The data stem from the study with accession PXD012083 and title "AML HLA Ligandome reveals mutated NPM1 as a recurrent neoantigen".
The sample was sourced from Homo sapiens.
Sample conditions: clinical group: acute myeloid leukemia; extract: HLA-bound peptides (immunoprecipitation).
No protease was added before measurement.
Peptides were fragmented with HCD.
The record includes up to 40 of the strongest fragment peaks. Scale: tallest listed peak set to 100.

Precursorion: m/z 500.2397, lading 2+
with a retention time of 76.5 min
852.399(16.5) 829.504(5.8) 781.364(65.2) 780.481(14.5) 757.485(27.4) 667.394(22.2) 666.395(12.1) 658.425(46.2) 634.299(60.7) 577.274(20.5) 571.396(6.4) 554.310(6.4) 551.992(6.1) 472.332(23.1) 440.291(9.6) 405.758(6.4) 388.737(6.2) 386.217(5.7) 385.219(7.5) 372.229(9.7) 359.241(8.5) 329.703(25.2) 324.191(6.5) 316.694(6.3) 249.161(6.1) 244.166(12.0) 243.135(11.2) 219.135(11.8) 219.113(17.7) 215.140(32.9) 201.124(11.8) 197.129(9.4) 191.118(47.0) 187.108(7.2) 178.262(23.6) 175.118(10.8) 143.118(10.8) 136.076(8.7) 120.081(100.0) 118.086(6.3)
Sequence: FAFGGLCER, almost certain
PTMs: none
Molecular formula: C45H66N12O12S
Monoisotopic mass: 998.4644 Da
Species: Homo sapiens
Observed mass: 998.465 Da
Stretches of unproven order: G5-E8
Fragment annotation:
y1 175.118
y5 577.274
y6 634.299
y7 781.364
y8 852.399
b2 219.113
a2 191.118
imm(F) 120.081